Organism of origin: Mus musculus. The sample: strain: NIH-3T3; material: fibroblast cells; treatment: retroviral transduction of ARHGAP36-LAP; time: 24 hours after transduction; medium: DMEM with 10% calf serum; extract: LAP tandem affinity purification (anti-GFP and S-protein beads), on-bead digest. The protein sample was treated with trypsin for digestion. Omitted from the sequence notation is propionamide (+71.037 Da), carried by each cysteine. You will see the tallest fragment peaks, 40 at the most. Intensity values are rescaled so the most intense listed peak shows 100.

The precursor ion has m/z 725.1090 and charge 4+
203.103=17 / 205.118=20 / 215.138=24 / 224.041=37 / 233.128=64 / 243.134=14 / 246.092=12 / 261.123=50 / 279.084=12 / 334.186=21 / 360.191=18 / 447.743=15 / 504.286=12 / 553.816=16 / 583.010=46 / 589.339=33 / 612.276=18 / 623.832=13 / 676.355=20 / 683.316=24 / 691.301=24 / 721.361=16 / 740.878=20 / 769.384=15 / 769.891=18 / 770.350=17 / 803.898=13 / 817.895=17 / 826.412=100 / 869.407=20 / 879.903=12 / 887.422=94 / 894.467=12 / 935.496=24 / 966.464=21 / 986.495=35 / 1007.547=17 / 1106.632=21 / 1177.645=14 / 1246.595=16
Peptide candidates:
  TTQANKHIIVACEGNPYVPVH(+15.99)FDASV (0.70)
  anything else (0.30)
Assignments: y2 at 205.118 | y6 at 691.301 | y8 at 887.422 | y9 at 986.495 | y11 at 1246.595 | b2 at 203.103 | b8 at 894.467 | b8^2+ at 447.743 | b9 at 1007.547 | b9^2+ at 504.286 | b10 at 1106.632 | b10^2+ at 553.816 | b11^2+ at 589.339 | b12^2+ at 676.355 | b13^2+ at 740.878 | b14^2+ at 769.384 | b15^2+ at 826.412 | y8-18 at 869.407 | b15-17^2+ at 817.895 | int(PY-28) at 233.128 | int(AC) at 246.092 | int(PY) at 261.123 | int(PYV) at 360.191 | int(PVH(+15.99)FD) at 612.276 | int(PVH(+15.99)FDA) at 683.316 | b14^2+ 13C at 769.891